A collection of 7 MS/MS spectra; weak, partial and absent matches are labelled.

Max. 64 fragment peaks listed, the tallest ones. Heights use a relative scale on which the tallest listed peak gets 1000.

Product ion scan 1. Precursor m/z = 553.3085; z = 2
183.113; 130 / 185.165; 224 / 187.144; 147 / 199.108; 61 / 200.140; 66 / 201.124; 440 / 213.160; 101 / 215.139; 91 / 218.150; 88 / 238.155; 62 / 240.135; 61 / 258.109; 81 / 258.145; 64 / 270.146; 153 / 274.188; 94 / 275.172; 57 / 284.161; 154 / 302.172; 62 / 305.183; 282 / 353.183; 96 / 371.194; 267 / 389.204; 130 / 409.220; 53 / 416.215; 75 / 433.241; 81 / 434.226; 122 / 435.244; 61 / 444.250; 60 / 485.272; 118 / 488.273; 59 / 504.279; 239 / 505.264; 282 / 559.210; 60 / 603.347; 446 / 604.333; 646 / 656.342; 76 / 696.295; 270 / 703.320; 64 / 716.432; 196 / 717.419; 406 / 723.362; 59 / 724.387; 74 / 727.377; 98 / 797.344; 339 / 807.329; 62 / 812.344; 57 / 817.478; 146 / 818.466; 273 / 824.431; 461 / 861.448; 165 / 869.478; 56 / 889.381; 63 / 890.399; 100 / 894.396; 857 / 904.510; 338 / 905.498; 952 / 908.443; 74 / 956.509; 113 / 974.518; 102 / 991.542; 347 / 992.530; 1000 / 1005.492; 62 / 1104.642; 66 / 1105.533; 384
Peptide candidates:
  ISSTIVAQ[Deamidated]SAK (high)
Formula: C47H84N12O18
Precursor mass error: -0.2 ppm
Backbone bonds with an ion: 9 of 10
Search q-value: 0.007
Annotated peaks: 183.113 b2-H2O; 185.165 int(IV-CO); 187.144 int(TI-CO); 200.140 y2-H2O; 201.124 b2; 213.160 int(IV); 215.139 int(TI); 218.150 y2; 270.146 b3-H2O; 284.161 int(STI-H2O); 302.172 int(STI); 305.183 y3; 371.194 b4-H2O; 389.204 b4; 416.215 y4-H2O; 434.226 y4; 444.250 y9-H2O 2+; 505.264 y5; 604.333 y6; 717.419 y7; 818.466 y8; 905.498 y9; 974.518 y10-H2O; 992.530 y10

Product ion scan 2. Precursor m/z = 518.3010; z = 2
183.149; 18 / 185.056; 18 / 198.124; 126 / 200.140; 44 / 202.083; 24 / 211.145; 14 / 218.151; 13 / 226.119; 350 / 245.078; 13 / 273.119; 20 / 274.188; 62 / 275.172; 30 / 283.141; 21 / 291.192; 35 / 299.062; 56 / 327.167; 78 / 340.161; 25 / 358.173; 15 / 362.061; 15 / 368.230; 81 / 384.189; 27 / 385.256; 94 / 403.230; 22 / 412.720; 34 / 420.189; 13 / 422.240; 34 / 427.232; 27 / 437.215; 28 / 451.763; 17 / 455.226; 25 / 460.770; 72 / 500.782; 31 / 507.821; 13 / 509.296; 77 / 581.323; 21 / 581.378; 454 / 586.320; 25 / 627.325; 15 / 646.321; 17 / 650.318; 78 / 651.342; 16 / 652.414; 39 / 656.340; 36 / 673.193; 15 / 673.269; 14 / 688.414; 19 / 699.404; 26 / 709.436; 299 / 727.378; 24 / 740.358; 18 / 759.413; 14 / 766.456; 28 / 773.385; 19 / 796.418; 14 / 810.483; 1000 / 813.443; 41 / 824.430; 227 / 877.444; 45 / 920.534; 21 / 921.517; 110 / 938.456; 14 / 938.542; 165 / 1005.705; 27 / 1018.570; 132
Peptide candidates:
  PQTGAPVPLR (very high)
Formula: C46H78N14O13
Precursor mass error: +0.2 ppm
Backbone bonds with an ion: 6 of 9
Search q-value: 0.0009
Specificity: one end was not made by the enzyme
Annotated peaks: 183.149 int(PL-CO); 198.124 a2; 211.145 int(PL); 226.119 b2; 291.192 y5 2+; 327.167 b3; 358.173 int(QTGA); 368.230 y3-NH3; 384.189 b4; 385.256 y3; 427.232 a5; 437.215 b5-H2O; 455.226 b5; 460.770 y9-H2O 2+; 509.296 precursor-H2O 2+; 581.378 y5; 651.342 b7; 652.414 y6; 709.436 y7; 810.483 y8; 920.534 y9-H2O; 921.517 y9-NH3; 938.542 y9

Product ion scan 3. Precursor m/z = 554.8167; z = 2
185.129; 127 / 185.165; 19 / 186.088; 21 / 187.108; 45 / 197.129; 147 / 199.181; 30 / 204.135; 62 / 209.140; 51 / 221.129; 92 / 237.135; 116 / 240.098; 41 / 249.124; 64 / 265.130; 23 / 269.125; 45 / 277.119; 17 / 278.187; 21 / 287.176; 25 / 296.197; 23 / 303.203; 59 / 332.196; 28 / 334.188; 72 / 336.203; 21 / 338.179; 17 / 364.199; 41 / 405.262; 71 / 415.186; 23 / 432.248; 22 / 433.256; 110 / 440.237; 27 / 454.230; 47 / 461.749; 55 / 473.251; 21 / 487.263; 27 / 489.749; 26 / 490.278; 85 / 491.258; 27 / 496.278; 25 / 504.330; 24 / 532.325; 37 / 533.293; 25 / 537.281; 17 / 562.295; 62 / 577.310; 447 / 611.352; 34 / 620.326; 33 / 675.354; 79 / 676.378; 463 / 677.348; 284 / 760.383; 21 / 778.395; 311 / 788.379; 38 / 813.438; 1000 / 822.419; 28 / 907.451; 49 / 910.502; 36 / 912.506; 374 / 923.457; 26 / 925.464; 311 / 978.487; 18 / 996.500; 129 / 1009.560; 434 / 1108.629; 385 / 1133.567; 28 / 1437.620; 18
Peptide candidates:
  VPVHVSPAFR (very high)
Formula: C52H81N15O12
Precursor mass error: -0.1 ppm
Backbone bonds with an ion: 6 of 9
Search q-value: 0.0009
Specificity: one end was not made by the enzyme
Annotated peaks: 187.108 int(VS); 197.129 b2; 209.140 int(VH-CO); 237.135 int(VH); 278.187 b3-H2O; 296.197 b3; 334.188 int(PVH); 336.203 int(VHV); 405.262 a4; 433.256 b4; 473.251 y4-NH3; 490.278 y4; 496.278 y9-H2O 2+; 504.330 a5; 532.325 b5; 577.310 y5; 676.378 y6; 813.438 y7; 912.506 y8; 1009.560 y9; 1108.629 precursor

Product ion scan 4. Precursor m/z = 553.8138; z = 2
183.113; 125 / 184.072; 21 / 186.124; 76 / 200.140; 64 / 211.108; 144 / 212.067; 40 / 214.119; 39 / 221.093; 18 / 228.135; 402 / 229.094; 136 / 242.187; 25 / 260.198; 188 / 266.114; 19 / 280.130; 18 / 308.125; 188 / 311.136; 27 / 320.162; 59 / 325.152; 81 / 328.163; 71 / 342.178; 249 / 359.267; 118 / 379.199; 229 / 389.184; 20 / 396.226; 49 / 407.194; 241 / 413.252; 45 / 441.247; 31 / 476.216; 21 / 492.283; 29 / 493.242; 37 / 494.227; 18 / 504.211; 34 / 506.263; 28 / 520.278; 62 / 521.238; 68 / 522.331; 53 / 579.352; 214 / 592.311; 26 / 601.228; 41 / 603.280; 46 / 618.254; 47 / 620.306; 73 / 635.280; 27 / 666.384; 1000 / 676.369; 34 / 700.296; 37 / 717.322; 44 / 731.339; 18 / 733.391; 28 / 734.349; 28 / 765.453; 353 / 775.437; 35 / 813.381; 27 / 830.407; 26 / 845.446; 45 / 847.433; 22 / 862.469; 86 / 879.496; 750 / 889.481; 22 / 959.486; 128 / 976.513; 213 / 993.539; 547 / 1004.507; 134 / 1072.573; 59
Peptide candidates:
  INNVSGYVIK (very high)
Formula: C50H83N13O15
Precursor mass error: -0.1 ppm
Backbone bonds with an ion: 8 of 9
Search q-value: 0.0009
Specificity: one end was not made by the enzyme
Annotated peaks: 186.124 int(NV-CO); 200.140 a2; 211.108 b2-NH3; 214.119 int(NV); 221.093 int(GY); 228.135 b2; 229.094 int(NN); 242.187 y2-H2O; 260.198 y2; 308.125 int(SGY); 320.162 int(GYV); 325.152 b3-NH3; 328.163 int(NNV); 342.178 b3; 359.267 y3; 407.194 int(VSGY); 413.252 a4; 441.247 b4; 522.331 y4; 579.352 y5; 666.384 y6; 731.339 b7-NH3; 765.453 y7; 830.407 b8-NH3; 847.433 b8; 862.469 y8-NH3; 879.496 y8; 976.513 y9-NH3; 993.539 y9

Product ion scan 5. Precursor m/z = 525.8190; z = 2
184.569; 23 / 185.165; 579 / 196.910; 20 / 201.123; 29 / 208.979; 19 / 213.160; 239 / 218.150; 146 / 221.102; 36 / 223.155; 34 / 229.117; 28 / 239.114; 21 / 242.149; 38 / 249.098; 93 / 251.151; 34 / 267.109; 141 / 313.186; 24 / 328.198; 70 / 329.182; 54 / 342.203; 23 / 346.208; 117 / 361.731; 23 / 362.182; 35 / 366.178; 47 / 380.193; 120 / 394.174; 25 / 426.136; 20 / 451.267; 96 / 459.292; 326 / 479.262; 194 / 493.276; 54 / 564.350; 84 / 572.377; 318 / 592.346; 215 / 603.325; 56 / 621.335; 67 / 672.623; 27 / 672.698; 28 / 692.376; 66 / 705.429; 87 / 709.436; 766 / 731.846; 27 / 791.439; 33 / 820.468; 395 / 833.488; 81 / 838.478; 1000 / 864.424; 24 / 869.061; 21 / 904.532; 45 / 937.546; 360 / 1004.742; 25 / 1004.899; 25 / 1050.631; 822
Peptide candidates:
  LVEHIIQAK (very high)
Formula: C48H83N13O13
Precursor mass error: +0.1 ppm
Backbone bonds with an ion: 8 of 8
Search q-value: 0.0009
Specificity: one end was not made by the enzyme
Annotated peaks: 185.165 a2; 201.123 y2-NH3; 213.160 b2; 218.150 y2; 223.155 int(HI-CO); 229.117 int(VE); 239.114 int(EH-CO); 242.149 int(IQ); 249.098 int(EH-H2O); 251.151 int(HI); 267.109 int(EH); 313.186 int(IQA); 328.198 y3-H2O; 329.182 y3-NH3; 342.203 b3; 346.208 y3; 362.182 int(EHI-H2O); 366.178 int(VEH); 380.193 int(EHI); 451.267 a4; 459.292 y4; 479.262 b4; 493.276 int(EHII); 564.350 a5; 572.377 y5; 592.346 b5; 705.429 b6; 709.436 y6; 820.468 y7-H2O; 833.488 b7; 838.478 y7; 904.532 b8; 937.546 y8; 1050.631 precursor

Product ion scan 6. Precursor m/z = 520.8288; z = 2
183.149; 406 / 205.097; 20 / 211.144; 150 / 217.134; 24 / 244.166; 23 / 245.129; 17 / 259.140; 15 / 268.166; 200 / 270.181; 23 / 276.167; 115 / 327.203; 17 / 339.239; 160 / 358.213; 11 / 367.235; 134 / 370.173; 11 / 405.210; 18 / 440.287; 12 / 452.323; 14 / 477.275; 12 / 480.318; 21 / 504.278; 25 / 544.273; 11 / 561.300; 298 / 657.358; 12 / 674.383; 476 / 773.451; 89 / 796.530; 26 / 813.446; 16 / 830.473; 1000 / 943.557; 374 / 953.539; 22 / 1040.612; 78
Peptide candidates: unassigned

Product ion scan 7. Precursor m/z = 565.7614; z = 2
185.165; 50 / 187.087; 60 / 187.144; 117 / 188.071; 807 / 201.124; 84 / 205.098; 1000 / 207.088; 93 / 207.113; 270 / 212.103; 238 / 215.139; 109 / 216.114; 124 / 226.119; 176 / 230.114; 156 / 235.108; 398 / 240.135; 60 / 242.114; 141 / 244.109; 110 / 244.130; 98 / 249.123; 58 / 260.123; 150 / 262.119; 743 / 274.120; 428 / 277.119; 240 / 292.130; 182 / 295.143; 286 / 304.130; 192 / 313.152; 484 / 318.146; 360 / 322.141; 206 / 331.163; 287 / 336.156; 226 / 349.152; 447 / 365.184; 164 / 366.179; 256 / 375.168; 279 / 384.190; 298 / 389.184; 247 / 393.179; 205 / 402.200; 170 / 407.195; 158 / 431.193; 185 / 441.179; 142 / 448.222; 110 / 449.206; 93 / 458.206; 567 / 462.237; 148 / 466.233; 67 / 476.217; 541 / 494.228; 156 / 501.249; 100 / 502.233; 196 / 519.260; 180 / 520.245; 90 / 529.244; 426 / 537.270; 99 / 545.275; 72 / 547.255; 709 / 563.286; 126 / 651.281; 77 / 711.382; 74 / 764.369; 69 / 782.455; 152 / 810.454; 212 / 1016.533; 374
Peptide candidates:
  GSFFETLSGW (very high)
Formula: C54H71N11O16
Precursor mass error: +0.2 ppm
Backbone bonds with an ion: 6 of 9
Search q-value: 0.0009
Specificity: one end was not made by the enzyme
Annotated peaks: 187.087 y1-H2O; 205.098 y1; 244.109 y2-H2O; 262.119 y2; 274.120 b3-H2O; 292.130 b3; 349.152 y3; 462.237 y4; 545.275 y5-H2O; 563.286 y5; 651.281 b6-H2O; 764.369 b7-H2O

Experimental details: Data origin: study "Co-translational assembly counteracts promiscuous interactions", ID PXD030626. The sample originates from Saccharomyces cerevisiae. Experimental condition: material: affinity pull-down eluate. Enzymatic digestion was performed using trypsin. MS instrument: Orbitrap Fusion Lumos. Fragment m/z values are singly charged equivalents where a charge could be assigned, and as recorded otherwise.